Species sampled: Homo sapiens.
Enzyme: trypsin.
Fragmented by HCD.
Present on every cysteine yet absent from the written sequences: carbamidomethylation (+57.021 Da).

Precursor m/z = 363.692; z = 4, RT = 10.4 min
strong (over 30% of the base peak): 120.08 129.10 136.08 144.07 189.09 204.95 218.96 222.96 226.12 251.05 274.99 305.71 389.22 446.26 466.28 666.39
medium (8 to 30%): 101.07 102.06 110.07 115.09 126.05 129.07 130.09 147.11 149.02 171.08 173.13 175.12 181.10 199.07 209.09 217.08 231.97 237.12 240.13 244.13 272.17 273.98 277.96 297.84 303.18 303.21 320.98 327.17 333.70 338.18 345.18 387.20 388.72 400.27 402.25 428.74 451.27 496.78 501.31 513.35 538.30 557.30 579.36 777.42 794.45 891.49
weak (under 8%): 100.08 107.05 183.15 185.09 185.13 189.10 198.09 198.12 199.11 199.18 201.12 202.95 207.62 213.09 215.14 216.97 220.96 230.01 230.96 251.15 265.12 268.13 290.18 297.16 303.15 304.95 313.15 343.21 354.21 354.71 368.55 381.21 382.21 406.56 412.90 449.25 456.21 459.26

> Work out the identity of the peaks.
ion	m/z
y1	147.11
y2	303.21
y3	466.28
y4	579.36
y4^2+	290.18
y5	666.39
y5^2+	333.70
y6	794.45
y7^2+	446.26
y7^3+	297.84
y8^2+	496.78
b2	217.08
y1-H2O	129.10
y1-NH3	130.09
y3-NH3	449.25
y6-NH3	777.42
y6-H2O^2+	388.72
y6-NH3^2+	389.22
b2-H2O	199.07
a2	189.09
int PQS	313.15
int TPQ	327.17
int TDK	345.18
Q immonium	101.07
Y immonium	136.08

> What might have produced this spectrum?
DTDKTPQSIYRK 99%